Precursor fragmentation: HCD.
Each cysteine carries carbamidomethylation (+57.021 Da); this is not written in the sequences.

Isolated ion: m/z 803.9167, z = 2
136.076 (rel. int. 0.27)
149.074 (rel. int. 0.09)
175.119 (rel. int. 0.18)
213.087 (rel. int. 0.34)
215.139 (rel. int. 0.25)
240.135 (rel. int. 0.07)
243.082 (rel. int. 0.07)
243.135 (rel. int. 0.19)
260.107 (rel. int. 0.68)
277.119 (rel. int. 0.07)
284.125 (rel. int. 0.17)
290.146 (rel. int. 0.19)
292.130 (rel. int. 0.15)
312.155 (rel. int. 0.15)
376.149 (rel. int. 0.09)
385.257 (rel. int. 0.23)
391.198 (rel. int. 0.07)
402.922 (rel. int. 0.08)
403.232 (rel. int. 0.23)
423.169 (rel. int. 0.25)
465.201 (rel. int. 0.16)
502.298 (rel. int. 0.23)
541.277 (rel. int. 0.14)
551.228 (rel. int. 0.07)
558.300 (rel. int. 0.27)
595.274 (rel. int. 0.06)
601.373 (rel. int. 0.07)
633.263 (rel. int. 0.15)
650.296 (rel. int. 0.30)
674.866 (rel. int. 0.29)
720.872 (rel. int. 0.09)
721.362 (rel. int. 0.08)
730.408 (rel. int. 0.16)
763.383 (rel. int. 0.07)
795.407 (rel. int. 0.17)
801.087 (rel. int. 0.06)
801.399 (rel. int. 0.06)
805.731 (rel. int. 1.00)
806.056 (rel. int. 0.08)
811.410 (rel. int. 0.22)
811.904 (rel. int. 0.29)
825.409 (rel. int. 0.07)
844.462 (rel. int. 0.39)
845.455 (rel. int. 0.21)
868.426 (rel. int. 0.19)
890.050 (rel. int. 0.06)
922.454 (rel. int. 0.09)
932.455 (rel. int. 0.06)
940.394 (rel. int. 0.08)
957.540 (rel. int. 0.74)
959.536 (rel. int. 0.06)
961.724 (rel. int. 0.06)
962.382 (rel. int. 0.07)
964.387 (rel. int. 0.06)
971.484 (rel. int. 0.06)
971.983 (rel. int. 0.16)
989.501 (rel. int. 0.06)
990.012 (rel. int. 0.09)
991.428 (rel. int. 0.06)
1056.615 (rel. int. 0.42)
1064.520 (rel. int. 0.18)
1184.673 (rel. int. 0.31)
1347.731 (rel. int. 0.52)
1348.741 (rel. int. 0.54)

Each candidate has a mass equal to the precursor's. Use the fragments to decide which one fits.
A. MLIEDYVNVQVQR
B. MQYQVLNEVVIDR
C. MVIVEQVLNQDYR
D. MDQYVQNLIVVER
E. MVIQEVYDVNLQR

Final answer: B, MQYQVLNEVVIDR.

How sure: 99%
Peak assignments: 136.076 Y immonium | 175.119 y1 | 243.082 b2-NH3 | 260.107 b2 | 290.146 y2 | 292.130 QY internal | 391.198 YQV internal | 403.232 y3 | 423.169 b3 | 502.298 y4 | 551.228 b4 | 601.373 y5 | 633.263 b5-NH3 | 650.296 b5 | 730.408 y6 | 763.383 b6 | 795.407 p-NH3++ | 844.462 y7 | 957.540 y8 | 1056.615 y9 | 1184.673 y10 | 1347.731 y11 | 1348.741 y11 iso1